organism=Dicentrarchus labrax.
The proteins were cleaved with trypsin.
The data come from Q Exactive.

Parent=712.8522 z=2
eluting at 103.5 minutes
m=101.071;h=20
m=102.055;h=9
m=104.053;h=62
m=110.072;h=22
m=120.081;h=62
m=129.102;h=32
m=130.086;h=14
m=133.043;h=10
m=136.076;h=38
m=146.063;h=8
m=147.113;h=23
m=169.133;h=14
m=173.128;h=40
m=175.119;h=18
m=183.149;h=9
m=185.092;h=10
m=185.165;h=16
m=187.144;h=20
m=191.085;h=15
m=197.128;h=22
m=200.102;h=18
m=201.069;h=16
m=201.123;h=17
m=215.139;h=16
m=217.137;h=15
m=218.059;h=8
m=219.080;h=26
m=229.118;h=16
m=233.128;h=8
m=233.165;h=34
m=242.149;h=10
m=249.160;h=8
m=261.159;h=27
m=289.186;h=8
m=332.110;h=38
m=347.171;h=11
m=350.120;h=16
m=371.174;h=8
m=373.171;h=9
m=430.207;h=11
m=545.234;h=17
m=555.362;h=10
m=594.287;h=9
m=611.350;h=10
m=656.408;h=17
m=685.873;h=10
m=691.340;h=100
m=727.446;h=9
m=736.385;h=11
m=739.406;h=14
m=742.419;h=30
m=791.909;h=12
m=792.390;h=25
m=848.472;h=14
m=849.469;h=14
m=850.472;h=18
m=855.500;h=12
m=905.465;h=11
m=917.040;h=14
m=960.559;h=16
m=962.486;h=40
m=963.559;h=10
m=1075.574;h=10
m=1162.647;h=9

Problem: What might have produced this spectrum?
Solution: MSMLGLTPGFQDK
Reliability: 99%
Competing matches: -

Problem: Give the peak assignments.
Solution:
  101.07 Imm-Q
  104.05 Imm-M
  120.08 Imm-F
  129.10 y1-H2O
  130.09 y1-NH3
  147.11 y1
  191.09 a2
  201.07 b2-H2O
  219.08 b2
  332.11 b3-H2O
  350.12 b3
  373.17 y3-NH3
  430.21 internal PGFQ
  545.23 internal PGFQD
  594.29 y5
  691.34 y6
  792.39 y7
  905.47 y8
  962.49 y9
  1075.57 y10

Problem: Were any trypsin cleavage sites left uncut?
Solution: The peptide contains none.

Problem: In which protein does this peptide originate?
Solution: glutamate dehydrogenase [NAD(P)(+)] (glud1b, A0A8C4IDJ8), residues 274 to 286; it is shared, with other genes numbering 1.